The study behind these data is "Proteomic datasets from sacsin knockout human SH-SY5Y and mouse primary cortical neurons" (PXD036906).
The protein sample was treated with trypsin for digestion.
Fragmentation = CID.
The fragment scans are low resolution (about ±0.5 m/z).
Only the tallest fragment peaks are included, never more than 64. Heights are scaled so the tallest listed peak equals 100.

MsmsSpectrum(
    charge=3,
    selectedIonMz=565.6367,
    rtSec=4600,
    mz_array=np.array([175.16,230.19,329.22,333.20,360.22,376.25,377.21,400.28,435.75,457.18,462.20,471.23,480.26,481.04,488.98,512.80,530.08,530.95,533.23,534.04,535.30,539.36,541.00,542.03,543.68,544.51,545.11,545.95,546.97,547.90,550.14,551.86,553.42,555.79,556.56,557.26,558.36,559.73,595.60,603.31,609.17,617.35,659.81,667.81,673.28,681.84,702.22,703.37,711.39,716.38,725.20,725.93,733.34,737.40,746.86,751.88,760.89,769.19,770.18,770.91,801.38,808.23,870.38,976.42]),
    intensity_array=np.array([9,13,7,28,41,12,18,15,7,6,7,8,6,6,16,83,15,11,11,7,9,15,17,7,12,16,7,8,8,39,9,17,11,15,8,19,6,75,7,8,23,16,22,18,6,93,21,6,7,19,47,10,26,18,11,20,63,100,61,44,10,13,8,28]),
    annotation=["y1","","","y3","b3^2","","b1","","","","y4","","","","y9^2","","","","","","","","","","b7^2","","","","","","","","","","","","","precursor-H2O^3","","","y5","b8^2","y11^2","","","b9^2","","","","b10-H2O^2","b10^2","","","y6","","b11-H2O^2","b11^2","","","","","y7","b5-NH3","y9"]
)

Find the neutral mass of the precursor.
The m/z less the proton mass (1.00728), all multiplied by 3, is 1693.888 Da.

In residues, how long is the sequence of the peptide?
12 residues.

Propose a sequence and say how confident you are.
(tmt)-FWRPAAQFESAR
Probability: 99%
Other possibilities: none close

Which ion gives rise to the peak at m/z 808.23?
The m/z 808.23 peak is y7, meaning the last 7 residues (AQFESAR), charge 1+.